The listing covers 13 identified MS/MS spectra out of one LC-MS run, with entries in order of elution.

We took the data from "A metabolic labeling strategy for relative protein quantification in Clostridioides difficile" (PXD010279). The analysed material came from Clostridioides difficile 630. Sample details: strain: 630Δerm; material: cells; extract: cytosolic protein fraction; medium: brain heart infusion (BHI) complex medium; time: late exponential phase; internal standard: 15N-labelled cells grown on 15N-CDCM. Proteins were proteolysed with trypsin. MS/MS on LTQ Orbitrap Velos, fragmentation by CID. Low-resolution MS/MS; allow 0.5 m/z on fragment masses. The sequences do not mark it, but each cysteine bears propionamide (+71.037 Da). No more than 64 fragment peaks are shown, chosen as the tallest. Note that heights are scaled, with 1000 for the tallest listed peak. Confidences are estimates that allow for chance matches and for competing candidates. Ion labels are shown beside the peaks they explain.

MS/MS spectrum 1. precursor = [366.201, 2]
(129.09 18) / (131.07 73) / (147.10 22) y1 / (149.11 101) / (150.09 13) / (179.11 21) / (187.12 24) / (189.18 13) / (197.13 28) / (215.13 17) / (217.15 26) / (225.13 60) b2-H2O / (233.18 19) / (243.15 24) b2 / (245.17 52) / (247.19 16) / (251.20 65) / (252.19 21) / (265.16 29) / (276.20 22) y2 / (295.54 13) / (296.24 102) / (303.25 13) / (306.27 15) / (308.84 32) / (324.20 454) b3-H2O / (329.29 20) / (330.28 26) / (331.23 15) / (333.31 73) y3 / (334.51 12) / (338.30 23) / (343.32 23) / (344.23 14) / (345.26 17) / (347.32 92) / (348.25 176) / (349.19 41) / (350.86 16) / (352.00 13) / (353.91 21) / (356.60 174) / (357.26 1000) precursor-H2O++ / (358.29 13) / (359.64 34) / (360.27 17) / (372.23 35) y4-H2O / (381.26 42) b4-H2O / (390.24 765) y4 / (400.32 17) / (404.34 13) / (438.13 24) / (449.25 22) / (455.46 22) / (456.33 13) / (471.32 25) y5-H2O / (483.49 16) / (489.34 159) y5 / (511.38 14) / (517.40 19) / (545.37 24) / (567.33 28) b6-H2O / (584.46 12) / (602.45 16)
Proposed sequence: ELVGGEK
Conf.: 99%
Other possibilities: none close

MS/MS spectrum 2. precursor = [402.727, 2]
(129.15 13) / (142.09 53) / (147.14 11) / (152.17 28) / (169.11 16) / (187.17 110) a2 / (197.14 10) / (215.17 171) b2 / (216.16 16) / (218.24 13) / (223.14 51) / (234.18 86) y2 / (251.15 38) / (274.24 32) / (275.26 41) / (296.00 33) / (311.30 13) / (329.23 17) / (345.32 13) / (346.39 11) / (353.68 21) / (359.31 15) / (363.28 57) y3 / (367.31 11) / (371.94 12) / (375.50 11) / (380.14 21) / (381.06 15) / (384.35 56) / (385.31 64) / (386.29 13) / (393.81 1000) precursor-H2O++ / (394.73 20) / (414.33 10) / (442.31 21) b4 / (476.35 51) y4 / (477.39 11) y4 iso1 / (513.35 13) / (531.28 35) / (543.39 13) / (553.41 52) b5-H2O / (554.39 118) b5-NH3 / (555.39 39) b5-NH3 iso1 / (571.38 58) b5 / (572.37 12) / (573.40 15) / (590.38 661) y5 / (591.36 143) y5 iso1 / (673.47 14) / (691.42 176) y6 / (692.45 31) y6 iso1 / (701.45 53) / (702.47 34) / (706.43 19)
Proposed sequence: LTNLESK
Conf.: 99%
Other possibilities: none close

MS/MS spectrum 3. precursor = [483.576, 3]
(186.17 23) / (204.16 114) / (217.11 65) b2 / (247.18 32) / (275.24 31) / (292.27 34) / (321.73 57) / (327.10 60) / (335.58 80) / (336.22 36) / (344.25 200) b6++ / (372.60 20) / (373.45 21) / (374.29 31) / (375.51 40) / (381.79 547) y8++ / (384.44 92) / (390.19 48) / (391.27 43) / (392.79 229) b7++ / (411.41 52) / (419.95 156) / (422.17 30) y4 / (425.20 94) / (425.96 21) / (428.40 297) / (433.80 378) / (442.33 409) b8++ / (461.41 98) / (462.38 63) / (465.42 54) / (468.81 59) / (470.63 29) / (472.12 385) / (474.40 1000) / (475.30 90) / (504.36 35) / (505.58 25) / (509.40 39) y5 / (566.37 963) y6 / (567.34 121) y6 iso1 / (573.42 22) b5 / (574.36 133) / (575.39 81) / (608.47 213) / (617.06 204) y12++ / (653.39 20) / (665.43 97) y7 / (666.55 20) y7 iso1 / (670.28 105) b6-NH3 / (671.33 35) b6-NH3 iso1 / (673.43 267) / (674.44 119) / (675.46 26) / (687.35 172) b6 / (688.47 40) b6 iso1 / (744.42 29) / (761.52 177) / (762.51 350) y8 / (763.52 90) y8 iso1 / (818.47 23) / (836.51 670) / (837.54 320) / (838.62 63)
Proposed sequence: SEKNNNPVGSGAFK
Conf.: 99%
Other possibilities: none close

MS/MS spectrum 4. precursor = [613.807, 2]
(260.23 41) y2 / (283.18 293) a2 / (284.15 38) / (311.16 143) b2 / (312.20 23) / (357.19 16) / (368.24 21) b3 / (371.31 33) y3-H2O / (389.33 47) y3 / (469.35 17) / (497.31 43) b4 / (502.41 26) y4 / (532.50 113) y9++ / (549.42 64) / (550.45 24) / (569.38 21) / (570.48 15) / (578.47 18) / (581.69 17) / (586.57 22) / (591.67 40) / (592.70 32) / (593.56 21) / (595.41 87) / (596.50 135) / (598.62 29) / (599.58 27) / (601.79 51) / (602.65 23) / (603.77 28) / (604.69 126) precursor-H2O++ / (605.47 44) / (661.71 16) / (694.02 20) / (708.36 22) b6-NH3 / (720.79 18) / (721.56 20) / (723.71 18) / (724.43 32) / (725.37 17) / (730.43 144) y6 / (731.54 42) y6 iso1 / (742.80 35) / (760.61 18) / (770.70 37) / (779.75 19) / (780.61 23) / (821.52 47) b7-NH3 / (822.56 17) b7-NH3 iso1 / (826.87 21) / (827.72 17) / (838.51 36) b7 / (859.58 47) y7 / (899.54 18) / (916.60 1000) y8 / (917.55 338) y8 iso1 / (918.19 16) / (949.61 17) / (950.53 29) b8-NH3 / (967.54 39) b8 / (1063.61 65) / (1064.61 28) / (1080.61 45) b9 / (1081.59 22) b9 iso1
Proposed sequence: YFGENNIEIK
Conf.: 99%
Other possibilities: none close

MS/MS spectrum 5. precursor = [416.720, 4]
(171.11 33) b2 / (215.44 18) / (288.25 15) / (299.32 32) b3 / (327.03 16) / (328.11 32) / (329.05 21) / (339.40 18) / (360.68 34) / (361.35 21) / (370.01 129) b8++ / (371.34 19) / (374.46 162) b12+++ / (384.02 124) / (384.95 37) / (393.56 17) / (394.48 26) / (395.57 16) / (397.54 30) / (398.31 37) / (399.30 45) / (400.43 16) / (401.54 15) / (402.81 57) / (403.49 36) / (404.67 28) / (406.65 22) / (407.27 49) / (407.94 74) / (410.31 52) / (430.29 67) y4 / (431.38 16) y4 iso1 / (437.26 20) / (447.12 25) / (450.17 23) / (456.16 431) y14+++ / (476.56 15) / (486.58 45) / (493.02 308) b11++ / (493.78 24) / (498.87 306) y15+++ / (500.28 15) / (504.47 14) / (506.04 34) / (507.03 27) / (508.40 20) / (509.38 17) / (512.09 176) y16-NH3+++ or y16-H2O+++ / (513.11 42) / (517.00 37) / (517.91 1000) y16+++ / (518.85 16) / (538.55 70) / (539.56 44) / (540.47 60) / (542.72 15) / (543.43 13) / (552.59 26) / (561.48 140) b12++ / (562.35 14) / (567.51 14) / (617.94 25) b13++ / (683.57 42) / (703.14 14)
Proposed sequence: IGQGTKPGMGGHLPGEK
Conf.: 99%
Other possibilities: none close

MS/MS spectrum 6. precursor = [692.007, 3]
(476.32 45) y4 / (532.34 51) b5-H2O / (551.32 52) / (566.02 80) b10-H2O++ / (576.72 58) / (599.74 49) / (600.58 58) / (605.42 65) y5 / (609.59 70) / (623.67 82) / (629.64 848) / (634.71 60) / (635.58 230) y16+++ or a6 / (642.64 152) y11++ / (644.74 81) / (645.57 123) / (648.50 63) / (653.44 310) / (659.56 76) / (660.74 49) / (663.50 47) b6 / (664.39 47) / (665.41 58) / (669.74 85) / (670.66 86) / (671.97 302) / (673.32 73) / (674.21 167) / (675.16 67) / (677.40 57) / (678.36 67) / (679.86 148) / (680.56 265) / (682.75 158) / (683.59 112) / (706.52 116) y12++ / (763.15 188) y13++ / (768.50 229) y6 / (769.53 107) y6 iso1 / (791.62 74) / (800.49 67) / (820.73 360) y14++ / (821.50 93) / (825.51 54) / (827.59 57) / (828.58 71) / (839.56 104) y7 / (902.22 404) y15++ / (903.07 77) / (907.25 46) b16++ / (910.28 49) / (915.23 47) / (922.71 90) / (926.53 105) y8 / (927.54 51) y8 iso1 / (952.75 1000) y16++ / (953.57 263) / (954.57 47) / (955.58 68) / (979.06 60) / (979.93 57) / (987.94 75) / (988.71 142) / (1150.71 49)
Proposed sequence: VATYDLKPEMSAYELTDK
Conf.: 99%
Other possibilities: none close

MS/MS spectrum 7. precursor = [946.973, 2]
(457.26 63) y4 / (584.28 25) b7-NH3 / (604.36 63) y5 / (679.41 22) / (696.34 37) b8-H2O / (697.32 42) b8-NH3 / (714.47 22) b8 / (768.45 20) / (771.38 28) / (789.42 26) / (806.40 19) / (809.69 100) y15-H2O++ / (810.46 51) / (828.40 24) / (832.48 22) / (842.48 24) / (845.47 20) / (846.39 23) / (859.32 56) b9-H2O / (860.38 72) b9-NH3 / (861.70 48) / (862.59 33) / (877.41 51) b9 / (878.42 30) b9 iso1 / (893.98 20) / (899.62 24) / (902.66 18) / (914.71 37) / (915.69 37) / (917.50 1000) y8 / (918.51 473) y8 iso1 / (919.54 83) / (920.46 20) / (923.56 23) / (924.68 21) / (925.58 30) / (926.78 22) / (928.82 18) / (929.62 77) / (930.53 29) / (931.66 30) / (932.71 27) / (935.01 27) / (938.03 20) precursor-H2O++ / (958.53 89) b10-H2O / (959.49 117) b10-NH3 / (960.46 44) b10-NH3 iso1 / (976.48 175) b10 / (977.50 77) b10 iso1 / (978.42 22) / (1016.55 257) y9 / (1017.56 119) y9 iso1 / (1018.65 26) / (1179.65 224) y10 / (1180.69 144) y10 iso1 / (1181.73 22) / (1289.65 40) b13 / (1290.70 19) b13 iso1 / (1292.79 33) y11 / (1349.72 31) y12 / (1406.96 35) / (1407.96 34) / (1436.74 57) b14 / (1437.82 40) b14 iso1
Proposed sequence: GISNDGGLYVPSEFPNVK
Conf.: 99%
Other possibilities: none close

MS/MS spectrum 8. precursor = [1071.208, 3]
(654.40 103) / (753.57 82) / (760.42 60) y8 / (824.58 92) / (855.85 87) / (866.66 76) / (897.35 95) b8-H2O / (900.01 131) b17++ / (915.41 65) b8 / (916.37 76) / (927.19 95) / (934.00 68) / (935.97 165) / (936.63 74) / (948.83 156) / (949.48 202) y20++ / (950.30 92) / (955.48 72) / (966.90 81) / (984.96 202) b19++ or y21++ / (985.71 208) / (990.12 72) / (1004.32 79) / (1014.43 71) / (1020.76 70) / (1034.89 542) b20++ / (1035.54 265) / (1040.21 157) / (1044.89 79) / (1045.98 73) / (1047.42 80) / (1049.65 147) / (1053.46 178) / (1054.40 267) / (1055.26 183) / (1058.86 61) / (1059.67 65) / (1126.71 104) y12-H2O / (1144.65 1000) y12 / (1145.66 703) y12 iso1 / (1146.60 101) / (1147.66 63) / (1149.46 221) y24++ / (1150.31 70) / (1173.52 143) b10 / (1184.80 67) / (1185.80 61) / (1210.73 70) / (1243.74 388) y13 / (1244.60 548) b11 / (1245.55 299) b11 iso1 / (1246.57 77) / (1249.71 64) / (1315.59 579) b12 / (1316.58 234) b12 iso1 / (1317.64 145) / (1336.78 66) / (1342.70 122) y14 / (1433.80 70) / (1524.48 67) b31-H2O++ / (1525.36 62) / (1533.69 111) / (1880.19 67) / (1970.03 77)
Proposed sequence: EEVVEETVEEAAPVSEAAVVPVSTGVAGETVK
Conf.: 90%
Other possibilities: none close

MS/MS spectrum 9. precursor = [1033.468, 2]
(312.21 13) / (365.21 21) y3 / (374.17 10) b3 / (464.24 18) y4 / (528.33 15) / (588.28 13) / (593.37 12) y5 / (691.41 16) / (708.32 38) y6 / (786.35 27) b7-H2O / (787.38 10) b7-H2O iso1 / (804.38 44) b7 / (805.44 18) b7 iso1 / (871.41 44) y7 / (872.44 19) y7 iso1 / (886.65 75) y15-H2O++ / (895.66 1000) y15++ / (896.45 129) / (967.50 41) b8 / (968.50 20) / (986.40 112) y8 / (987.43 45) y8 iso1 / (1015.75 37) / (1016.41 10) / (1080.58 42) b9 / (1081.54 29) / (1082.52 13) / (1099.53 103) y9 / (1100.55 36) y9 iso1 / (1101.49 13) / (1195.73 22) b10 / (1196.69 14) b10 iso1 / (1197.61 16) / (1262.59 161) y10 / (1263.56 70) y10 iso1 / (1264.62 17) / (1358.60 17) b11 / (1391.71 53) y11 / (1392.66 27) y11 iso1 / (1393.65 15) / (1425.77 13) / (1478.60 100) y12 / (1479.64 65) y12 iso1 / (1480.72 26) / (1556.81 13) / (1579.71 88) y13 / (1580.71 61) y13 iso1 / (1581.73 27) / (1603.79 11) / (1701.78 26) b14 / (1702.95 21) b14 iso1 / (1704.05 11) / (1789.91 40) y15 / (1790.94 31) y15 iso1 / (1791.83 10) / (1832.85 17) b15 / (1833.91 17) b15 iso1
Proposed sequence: FEPITSEYLDYDEVMSK
Conf.: 99%
Other possibilities: none close

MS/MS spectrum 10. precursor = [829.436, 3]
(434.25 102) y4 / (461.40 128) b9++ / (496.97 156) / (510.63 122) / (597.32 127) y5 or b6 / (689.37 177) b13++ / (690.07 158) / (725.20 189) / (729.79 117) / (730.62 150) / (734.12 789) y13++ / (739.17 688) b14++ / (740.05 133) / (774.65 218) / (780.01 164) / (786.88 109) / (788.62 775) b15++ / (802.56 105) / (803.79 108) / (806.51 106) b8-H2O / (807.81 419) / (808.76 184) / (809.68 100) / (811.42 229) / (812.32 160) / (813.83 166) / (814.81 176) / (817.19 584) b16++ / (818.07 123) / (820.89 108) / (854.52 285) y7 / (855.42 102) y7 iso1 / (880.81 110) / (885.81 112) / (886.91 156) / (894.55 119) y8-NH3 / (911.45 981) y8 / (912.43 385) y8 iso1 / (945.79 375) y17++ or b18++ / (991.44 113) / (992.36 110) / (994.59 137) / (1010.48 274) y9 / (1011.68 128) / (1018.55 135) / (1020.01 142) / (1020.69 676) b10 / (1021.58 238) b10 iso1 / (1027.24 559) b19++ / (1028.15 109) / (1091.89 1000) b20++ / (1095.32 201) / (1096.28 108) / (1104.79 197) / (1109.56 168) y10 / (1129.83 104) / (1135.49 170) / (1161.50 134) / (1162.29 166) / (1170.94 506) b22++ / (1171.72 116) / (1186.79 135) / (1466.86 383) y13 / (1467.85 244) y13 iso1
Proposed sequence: TVTAHSINPVPFIVVGQEYESAK
Conf.: 99%
Other possibilities: none close

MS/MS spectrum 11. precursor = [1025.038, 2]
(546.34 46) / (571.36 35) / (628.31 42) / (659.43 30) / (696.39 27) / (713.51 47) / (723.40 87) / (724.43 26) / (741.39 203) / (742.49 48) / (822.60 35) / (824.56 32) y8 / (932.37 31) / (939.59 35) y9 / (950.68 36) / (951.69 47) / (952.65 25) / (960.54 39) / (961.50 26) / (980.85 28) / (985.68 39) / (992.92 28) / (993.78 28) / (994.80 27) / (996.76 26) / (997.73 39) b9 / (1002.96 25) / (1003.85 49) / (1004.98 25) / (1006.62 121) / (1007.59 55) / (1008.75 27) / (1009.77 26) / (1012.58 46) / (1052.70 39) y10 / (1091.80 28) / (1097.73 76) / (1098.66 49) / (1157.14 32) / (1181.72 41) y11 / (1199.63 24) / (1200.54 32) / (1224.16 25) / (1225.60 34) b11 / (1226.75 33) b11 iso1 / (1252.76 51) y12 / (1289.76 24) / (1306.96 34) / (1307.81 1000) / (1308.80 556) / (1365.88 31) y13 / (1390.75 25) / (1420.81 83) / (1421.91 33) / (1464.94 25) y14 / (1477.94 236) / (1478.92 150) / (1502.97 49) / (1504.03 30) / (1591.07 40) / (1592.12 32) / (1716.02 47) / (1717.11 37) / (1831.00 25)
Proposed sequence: EVVKEVLAELDSEGVAYAK
Conf.: 90%
Other possibilities: none close

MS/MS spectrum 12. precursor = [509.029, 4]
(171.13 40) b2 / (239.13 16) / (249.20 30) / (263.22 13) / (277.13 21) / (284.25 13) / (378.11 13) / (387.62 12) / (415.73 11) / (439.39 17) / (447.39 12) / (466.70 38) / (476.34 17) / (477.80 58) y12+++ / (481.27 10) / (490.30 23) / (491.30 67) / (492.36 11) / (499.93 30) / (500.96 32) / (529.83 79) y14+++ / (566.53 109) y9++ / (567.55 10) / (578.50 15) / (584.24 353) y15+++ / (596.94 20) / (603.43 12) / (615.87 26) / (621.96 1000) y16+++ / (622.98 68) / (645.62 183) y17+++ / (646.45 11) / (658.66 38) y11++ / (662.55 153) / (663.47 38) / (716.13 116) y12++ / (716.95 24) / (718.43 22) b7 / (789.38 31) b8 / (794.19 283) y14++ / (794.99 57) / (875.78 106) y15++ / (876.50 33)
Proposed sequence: VALYGVDALIEDKNEQKK
Conf.: 99%
Other possibilities: none close

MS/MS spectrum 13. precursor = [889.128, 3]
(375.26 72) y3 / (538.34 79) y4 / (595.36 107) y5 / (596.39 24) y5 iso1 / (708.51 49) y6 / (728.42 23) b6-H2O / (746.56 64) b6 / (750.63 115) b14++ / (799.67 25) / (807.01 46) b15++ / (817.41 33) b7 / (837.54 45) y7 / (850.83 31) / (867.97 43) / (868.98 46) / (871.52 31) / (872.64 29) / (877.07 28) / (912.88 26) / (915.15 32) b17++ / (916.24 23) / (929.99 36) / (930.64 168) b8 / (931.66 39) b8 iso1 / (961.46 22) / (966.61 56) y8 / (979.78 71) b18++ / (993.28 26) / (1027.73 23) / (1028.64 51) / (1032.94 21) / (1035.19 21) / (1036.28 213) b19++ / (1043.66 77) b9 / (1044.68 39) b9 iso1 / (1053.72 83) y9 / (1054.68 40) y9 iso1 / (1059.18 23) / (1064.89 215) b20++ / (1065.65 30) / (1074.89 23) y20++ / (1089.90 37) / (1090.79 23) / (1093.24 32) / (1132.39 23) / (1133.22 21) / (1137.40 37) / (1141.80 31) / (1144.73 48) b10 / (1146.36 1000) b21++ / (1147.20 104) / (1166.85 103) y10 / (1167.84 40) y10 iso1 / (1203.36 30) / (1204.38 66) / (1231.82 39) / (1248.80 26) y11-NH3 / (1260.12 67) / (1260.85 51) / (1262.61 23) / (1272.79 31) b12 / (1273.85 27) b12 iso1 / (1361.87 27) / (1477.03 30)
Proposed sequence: EM[+15.9949]LQDIAILTGAQVISEELGYDLK
Conf.: 99%
Other possibilities: none close